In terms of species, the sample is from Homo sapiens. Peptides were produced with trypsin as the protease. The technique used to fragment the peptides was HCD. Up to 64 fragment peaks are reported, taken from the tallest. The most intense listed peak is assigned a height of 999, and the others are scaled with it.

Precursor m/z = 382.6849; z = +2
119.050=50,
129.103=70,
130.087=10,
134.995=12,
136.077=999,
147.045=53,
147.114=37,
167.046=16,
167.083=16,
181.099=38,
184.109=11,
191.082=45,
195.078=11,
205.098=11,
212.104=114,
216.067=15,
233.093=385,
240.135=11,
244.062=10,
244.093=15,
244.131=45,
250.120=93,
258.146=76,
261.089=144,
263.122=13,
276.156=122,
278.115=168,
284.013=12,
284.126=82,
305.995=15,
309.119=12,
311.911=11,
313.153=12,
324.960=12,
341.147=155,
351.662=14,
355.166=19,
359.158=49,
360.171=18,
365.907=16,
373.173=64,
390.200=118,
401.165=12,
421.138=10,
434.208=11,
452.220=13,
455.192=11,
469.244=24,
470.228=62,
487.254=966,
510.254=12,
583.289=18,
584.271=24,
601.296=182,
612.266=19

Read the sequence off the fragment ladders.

The 2+ precursor at m/z 382.6849 corresponds to a neutral mass of 763.355 Da.

y ions: C-terminus first, starting mass water plus a proton (19.018):
y1 147.114: +128.096 = K
y2 276.156: +129.042 = E
y3 390.200: +114.044 = N
y4 487.254: +97.054 = P
y5 601.296: +114.042 = N
Spacing between the final y ion and MH+: 163.07 = Y

The match is the peptide YNPNEK. Its calculated mass is 763.350 Da.

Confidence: 99%
Fragment annotation:
- 129.103: y1-H2O
- 130.087: y1-NH3
- 136.077: Y immonium
- 147.114: y1
- 184.109: internal NP-CO
- 212.104: internal NP
- 244.093: internal NE
- 244.131: y4^2
- 250.120: a2
- 258.146: y2-H2O
- 261.089: b2-NH3
- 276.156: y2
- 278.115: b2
- 341.147: internal PNE
- 373.173: y3-NH3
- 390.200: y3
- 455.192: internal NPNE
- 469.244: y4-H2O
- 470.228: y4-NH3
- 487.254: y4
- 583.289: y5-H2O
- 584.271: y5-NH3
- 601.296: y5